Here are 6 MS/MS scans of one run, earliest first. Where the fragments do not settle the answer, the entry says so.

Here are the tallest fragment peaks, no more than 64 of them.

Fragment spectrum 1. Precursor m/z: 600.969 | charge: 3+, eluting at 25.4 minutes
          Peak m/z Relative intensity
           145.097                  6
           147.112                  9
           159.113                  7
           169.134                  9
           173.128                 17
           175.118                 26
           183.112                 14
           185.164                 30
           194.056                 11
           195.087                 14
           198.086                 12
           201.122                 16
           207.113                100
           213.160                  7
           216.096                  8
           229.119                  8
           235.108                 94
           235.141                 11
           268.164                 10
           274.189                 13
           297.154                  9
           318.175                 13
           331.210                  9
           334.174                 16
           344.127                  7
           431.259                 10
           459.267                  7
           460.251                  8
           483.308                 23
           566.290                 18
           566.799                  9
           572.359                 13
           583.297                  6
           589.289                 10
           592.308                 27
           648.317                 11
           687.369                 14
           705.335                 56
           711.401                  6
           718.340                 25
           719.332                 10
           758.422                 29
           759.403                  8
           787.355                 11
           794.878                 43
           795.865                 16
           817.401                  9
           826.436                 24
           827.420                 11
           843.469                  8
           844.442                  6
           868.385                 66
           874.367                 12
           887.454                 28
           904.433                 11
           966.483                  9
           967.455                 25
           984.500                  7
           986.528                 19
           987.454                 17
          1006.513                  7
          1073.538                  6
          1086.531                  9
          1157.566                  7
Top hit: no peptide assigned
Precursor neutral mass: 1799.885 Da
Some peaks fit a peptide that may have been co-isolated: SFVYGGC(+57.02)LGNK (2+, m/z 601.29): y(1) 147.112, b(2) 235.108, y(3) 318.175, b(3) 334.174, y(4) 431.259, y(6) 648.317, y(7) 705.335

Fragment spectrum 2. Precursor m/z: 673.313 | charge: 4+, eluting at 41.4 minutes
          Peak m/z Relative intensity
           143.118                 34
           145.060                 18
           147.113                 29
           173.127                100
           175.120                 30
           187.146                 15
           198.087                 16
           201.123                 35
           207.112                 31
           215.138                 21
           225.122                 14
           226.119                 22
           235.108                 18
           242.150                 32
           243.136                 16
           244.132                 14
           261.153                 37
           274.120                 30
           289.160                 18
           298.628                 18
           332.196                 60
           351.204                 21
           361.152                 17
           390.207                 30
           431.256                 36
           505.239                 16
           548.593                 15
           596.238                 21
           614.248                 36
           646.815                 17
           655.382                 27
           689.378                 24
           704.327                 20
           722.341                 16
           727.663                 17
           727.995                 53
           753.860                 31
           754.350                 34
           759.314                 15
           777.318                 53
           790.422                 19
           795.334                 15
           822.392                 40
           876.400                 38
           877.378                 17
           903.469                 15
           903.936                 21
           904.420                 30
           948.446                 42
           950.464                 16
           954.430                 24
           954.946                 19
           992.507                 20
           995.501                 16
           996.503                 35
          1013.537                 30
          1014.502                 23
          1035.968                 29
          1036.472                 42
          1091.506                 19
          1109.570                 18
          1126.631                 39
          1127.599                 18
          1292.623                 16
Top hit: unassigned
Precursor neutral mass: 2689.223 Da

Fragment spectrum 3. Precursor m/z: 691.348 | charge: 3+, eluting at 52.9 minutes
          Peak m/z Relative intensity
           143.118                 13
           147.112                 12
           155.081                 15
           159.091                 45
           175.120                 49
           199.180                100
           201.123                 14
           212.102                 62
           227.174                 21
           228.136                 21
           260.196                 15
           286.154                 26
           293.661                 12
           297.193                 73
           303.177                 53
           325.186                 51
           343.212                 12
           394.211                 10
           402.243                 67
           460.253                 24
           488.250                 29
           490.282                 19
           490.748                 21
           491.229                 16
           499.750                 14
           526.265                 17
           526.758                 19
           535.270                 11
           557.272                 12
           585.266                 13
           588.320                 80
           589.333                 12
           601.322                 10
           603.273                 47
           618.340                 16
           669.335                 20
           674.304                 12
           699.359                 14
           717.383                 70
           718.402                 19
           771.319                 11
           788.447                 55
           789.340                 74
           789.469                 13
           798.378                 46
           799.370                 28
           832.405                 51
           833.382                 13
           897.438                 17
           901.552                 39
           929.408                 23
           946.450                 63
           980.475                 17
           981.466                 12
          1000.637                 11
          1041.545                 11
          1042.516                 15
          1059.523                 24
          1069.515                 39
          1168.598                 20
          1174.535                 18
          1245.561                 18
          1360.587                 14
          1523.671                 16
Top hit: no peptide assigned
Precursor neutral mass: 2071.022 Da

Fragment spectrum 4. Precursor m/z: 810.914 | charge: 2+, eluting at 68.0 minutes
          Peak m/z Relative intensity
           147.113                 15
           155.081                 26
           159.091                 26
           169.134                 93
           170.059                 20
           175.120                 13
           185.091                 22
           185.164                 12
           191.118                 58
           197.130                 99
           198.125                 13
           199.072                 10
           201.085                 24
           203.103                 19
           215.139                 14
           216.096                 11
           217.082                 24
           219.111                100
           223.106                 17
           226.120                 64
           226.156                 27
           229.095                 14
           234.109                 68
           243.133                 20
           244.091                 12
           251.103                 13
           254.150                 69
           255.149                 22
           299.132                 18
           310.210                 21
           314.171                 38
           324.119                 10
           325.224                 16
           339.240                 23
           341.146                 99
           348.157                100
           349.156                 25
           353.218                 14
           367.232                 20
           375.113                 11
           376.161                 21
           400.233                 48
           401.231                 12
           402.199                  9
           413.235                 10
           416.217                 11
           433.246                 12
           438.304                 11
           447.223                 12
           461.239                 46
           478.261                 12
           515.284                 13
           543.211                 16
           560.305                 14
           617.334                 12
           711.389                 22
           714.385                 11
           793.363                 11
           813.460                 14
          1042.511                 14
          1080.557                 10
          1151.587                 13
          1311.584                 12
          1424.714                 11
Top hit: no reliable match
Precursor neutral mass: 1619.813 Da

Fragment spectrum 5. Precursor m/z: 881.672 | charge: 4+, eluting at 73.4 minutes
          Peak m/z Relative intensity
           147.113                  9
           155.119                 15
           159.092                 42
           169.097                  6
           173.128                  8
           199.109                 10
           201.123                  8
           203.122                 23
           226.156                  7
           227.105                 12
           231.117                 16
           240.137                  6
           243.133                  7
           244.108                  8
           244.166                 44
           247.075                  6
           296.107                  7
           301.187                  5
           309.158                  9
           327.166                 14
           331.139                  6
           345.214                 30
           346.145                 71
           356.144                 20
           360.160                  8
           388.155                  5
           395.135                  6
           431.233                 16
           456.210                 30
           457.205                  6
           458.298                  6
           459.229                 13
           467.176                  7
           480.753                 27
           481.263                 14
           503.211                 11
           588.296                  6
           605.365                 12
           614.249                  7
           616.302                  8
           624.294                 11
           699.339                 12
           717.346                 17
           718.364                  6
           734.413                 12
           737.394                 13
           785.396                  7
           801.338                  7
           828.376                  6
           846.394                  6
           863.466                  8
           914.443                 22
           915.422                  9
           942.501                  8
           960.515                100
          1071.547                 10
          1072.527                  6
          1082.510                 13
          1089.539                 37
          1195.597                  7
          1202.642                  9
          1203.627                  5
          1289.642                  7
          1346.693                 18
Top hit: no confident match
Precursor neutral mass: 3522.659 Da
Some peaks fit a peptide that may have been co-isolated: VMDLPTQEPALGTTC(+57.02)YASGWGSIEPEEFLTPK (4+, m/z 881.92): y(1) 147.113, b(2) 231.117, y(2) 244.166, y(3) 345.214, b(3) 346.145, y(4) 458.298, b(4) 459.229, y(5) 605.365, y(6) 734.413, b(11) 1195.597, y(12) 1346.693

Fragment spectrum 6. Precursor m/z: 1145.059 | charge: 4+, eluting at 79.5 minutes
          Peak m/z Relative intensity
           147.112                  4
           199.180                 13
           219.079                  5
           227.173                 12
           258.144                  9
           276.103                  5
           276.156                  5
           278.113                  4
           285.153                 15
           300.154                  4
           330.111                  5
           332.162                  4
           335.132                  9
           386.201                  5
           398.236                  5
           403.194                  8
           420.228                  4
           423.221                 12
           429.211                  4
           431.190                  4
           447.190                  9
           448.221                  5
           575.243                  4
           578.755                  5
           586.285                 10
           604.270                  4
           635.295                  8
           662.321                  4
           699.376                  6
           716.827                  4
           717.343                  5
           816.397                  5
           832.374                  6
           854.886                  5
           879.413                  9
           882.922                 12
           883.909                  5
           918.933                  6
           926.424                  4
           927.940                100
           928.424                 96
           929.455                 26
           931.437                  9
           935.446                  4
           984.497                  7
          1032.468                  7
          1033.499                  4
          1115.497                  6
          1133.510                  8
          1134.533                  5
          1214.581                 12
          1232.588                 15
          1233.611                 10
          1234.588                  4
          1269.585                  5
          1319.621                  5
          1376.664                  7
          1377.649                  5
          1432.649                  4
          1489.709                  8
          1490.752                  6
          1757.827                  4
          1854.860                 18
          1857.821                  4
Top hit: LIMYSAHDTTVSGLQM(+15.99)ALDVYNGLLPPYASC(+57.02)HLTELYFEK (90%)
Mods: oxidation on M16 and carbamidomethylation on C31 | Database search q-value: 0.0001 | Precursor neutral mass: 4576.207 Da
Peak labels:
| m/z | ion |
|---|---|
| 927.940 | y(15) 2+ |
| 929.455 | y(7) |
| 1854.860 | y(15) |
| 1232.588 | b(11) |
| 285.153 | NGL internal |
| 199.180 | a(2) |
| 423.221 | y(3) |
| 227.173 | b(2) |
| 1214.581 | b(11)-H2O |
| 882.922 | b(16) 2+ |
| 586.285 | y(4) |
| 879.413 | y(14) 2+ |
| 447.190 | M(+15.99)ALD internal |
| 931.437 | b(8) |
| 335.132 | YNG internal |
| 258.144 | y(2)-H2O |
| 1489.709 | b(14) |
| 1133.510 | b(10) |
| 1032.468 | b(9) |
| 984.497 | y(16) 2+ |
| 1376.664 | b(13) |
| 918.933 | y(15)-H2O 2+ |
| 1115.497 | b(10)-H2O |
| 699.376 | y(5) |
| 1319.621 | b(12) |
| 219.079 | M(+15.99)A internal |
| 386.201 | SGLQ internal |
| 276.156 | y(2) |
| 816.397 | b(7) |
| 398.236 | NGLL internal |
| 429.211 | PPYA internal |
| 147.112 | y(1) |
| 332.162 | M(+15.99)AL internal |
| 1757.827 | y(14) |
| 300.154 | ALD internal |
| 278.113 | YN internal |

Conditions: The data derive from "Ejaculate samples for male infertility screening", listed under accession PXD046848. Sampled organism(s): Homo sapiens. The study compares the proteome of whole ejaculate with the proteomes of seminal plasma and spermatozoa separated from the same ejaculate. The aim is to judge whether ejaculate can serve as a simple specimen for protein markers of male fertility. Semen came from three healthy normozoospermic fertile donors; each fraction was measured by label-free shotgun proteomics with technical replicate injections. Sample conditions: material: seminal plasma; clinical group: healthy normozoospermic fertile. The protease used was trypsin. The mass spectrometer was Q Exactive HF.